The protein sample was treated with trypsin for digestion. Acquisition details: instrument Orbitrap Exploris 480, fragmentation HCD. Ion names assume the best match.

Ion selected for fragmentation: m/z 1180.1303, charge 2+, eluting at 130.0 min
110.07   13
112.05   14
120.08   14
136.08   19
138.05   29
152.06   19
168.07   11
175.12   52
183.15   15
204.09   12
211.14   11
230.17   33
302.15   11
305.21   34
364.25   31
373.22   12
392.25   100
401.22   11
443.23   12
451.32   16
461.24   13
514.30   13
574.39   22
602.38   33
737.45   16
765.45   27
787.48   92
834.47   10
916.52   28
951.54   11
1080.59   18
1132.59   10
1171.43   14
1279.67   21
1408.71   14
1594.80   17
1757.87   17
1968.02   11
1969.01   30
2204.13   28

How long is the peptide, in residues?
18 residues.

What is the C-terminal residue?
R (arginine).

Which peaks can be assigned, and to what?
175.12 is y1 +R; 787.48 is y7; 916.52 is y8 +E; 1132.59 is y10 +SE; 1279.67 is y11 +F; 1408.71 is y12 +E; 1594.80 is y14 +SV; 1757.87 is y15 +Y; 1968.02 is y17 +PL; 392.25 is b1 +[TMTpro]-S; 602.38 is b3 +PL; 765.45 is b4 +Y; 951.54 is b6 +SV; 1080.59 is b7 +E; 834.47 is b5-H2O; 364.25 is a1; 574.39 is a3; 737.45 is a4; 183.15 is internal PL-CO; 211.14 is internal PL; 302.15 is internal PFG; 401.22 is internal PFGV; 461.24 is internal PLYS; 514.30 is internal PFGVI; 120.08 is imm F; 136.08 is imm Y; 305.21 is whole tag

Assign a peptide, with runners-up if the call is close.
  [TMTpro]-SPLYSVEFSEEPFGVIVR (99%)

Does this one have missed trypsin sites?
No site was missed.

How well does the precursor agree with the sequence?
The calculated value is m/z 1180.1289, and the resulting error is +1.2 ppm.